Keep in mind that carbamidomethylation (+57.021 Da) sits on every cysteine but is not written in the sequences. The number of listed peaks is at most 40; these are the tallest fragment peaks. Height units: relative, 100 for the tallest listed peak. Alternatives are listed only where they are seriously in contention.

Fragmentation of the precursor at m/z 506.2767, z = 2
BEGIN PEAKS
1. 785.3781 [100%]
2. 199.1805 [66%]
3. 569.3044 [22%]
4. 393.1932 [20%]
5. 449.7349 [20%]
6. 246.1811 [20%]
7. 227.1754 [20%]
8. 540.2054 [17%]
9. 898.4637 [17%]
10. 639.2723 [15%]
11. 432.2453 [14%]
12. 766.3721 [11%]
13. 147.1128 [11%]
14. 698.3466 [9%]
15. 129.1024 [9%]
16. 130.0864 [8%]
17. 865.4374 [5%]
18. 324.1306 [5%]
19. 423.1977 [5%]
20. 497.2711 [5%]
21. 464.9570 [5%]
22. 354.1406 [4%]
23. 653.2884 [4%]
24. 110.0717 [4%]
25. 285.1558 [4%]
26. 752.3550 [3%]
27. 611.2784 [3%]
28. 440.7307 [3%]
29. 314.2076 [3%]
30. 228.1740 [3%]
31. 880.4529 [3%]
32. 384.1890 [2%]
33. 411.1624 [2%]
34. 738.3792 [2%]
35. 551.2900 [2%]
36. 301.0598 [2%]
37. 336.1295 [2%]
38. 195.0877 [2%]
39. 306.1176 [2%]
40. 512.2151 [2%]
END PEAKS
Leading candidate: LLSEHGEVK (confidence 99%)
Mods: none
Elemental formula: C44H74N12O15
Monoisotopic mass: 1010.5397 Da
Precursor mass error: -0.8 ppm
Intensity explained: 88%
Bonds covered: 7 of 8
From protein: Serine/threonine-protein kinase 24 (STK24, Q9Y6E0)
Protein positions: 163-171
Organism: Homo sapiens
Measured neutral mass: 1010.539 Da
Annotation: immonium H (110.0717), y1-H2O+ (129.1024), y1-NH3+ (130.0864), y1+ (147.1128), int HG (195.0877), a2+ (199.1805), b2+ (227.1754), y2+ (246.1811), y5++ (285.1558), int EHG-H2O (306.1176), b3+ (314.2076), int EHG (324.1306), int SEH-H2O (336.1295), int SEH (354.1406), y7-H2O++ (384.1890), y7++ (393.1932), int SEHG (411.1624), int HGEV (423.1977), y4+ (432.2453), y8-H2O++ (440.7307), y8++ (449.7349), precursor-H2O++ (497.2711), y5-H2O+ (551.2900), y5+ (569.3044), y6+ (698.3466), a7+ (738.3792), b7+ (766.3721), y7+ (785.3781), b8+ (865.4374), y8-H2O+ (880.4529), y8+ (898.4637)

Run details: The sample material stems from Homo sapiens. Spectra were acquired by HCD fragmentation.